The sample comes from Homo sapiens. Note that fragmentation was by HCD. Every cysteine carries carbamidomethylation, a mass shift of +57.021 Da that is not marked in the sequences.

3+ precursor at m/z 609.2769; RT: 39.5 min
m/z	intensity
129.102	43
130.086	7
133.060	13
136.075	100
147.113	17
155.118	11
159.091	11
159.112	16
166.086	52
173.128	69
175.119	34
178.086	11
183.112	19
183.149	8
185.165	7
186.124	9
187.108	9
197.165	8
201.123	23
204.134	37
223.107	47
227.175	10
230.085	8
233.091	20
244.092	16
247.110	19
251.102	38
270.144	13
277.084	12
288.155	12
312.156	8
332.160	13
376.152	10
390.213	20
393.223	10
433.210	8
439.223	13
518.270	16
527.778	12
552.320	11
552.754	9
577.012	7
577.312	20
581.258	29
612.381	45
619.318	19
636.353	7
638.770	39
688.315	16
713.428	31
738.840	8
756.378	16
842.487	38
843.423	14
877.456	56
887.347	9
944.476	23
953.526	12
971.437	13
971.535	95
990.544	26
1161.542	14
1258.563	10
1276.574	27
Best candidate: YSVTVDGCTSHTGAWGK (0.99)
Modifications: only the fixed ones; Precursor mass error: -0.7 ppm; Intensity explained: 40%; Cleavages seen: 12 of 16; Protein's organism: Homo sapiens; Neutral mass: 1824.809 Da
What each peak is:
136.075 → imm(Y)
223.107 → a2
129.102 → y1-H2O
638.770 → y12²⁺
251.102 → b2
204.134 → y2
581.258 → y11²⁺
233.091 → b2-H2O
390.213 → y3
619.318 → y6
147.113 → y1
518.270 → y5
756.378 → y7
688.315 → y13²⁺
270.144 → internal SVT-H2O
332.160 → b3-H2O
288.155 → internal SVT
159.091 → imm(W)
187.108 → y2-NH3
186.124 → y2-H2O
552.754 → y10²⁺
433.210 → b4-H2O
738.840 → y14²⁺
130.086 → y1-NH3